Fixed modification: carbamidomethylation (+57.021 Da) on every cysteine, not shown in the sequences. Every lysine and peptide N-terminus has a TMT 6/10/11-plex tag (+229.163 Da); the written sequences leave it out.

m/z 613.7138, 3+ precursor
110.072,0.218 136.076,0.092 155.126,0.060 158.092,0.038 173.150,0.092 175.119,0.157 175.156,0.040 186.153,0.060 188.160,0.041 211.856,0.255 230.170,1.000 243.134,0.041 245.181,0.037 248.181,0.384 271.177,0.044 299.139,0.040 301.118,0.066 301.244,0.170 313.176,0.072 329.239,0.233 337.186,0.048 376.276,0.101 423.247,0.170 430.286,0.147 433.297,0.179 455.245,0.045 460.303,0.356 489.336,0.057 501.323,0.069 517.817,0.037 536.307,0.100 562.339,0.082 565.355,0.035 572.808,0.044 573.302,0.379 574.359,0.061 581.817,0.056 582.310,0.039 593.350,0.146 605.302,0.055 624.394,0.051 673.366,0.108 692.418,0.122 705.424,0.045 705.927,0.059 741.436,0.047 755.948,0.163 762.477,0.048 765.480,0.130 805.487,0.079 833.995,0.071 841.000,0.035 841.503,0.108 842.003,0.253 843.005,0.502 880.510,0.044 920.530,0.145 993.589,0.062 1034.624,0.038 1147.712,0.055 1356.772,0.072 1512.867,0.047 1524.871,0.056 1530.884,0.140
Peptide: VTYVIDKEGK
Posterior probability: 0.99
Not ruled out: none
Mods: only the fixed ones
Formula: C76[13C]12H146N15[15N]3O23
Explained intensity: 42%
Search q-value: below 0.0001
Source protein: thioredoxin-dependent peroxiredoxin (Synpcc7942_1942, Q31LU7)
Location: 116-125
Neutral mass: 1838.120 Da
Residues the ladder does not order: none
Annotation: 136.08 -> imm(Y); 230.17 -> tag ion; 301.24 -> a1; 329.24 -> b1; 376.28 -> y1; 430.29 -> b2; 433.30 -> y2; 460.30 -> y4++; 517.82 -> y5++; 562.34 -> y3; 565.36 -> a3; 574.36 -> y6++; 593.35 -> b3; 692.42 -> b4; 705.42 -> y8++; 705.93 -> y8++ isotope; 755.95 -> y9++; 920.53 -> b6; 1034.62 -> y5; 1147.71 -> y6

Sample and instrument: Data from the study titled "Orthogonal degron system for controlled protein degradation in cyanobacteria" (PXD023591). Biological source: Synechococcus elongatus PCC 7942 = FACHB-805. The study installs and optimizes an orthogonal degron system for inducible, controlled protein degradation in the cyanobacterium Synechococcus elongatus PCC 7942. Proteome-wide effects were assessed by TMT-labelled quantitative proteomics comparing uninduced cultures with cultures induced for 2 h and 4 h, three replicates each, all multiplexed in one run. Sample details: strain: PCC 7942; method: TMT labelling, nanoLC-MS/MS Q Exactive HF-X, HCD DDA; mixed conditions: uninduced, 2 h induced, 4 h induced degron system (3 replicates each). The peptides result from digestion with trypsin.